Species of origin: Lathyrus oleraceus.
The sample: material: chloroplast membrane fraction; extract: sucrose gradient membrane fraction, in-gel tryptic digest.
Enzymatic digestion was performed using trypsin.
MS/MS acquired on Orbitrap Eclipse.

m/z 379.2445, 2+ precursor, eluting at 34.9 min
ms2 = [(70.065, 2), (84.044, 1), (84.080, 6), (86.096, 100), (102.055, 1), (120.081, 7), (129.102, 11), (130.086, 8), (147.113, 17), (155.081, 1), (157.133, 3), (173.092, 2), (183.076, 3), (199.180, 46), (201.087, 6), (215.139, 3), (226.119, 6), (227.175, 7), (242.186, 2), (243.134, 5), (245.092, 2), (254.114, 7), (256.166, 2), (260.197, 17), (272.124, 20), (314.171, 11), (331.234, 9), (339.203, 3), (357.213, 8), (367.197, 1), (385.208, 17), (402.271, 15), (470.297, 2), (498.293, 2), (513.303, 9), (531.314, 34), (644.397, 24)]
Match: LLEAAIK
Certainty: confident
Molecular formula: C35H64N8O10
Error: -0.1 ppm
Explained intensity: 92%
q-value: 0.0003
Source protein: Protein PLASTID TRANSCRIPTIONALLY ACTIVE 14 (KIW84_014193, A0A9D5BM73)
Protein positions: 451-457
Precursor neutral mass: 756.474 Da
Fragment matches: 147.113 (y1), 260.197 (y2), 331.234 (y3), 402.271 (y4), 531.314 (y5), 644.397 (y6), 227.175 (b2), 498.293 (b5), 129.102 (y1-H2O), 130.086 (y1-NH3), 242.186 (y2-H2O), 513.303 (y5-H2O), 199.180 (a2), 470.297 (a5), 173.092 (internal EA-CO), 183.076 (internal EA-H2O), 201.087 (internal EA), 215.139 (internal LE-CO), 243.134 (internal LE), 254.114 (internal EAA-H2O), 256.166 (internal AAI), 272.124 (internal EAA), 314.171 (internal LEA), 385.208 (internal LEAA), 84.044 (immonium E-H2O), 84.080 (immonium K-NH3), 86.096 (immonium L/I), 102.055 (immonium E)